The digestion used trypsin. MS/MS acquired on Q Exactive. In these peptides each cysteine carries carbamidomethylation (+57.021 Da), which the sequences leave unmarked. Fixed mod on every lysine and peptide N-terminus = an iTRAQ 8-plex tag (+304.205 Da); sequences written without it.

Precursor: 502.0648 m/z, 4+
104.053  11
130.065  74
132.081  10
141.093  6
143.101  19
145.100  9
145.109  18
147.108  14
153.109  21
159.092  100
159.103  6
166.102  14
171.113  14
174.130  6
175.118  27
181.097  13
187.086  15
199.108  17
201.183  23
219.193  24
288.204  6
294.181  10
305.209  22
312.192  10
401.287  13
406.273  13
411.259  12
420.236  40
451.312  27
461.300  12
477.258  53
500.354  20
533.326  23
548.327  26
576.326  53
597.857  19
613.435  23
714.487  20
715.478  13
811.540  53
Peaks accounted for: 175.118 y1, 288.204 y2, 401.287 y3, 500.354 y4, 613.435 y5, 714.487 y6, 811.540 y7, 406.273 y7 2+, 420.236 b1, 477.258 b2, 576.326 b3, 597.857 b5 2+, 548.327 a3, 171.113 internal-PT-CO, 181.097 internal-PT-H2O, 199.108 internal-PT, 294.181 internal-PTL-H2O, 312.192 internal-PTL, 411.259 internal-PTLV, 159.092 imm. W
Top hit: DGVWKPTLVILR
How sure: 0.99
Elemental formula: C80[13C]14H157N23[15N]2O22
Calculated mass: 2004.2345 Da
Precursor mass error: -2.2 ppm
Share of listed intensity explained: 60%
Neutral mass: 2004.230 Da
Order taken from the database: W4-K5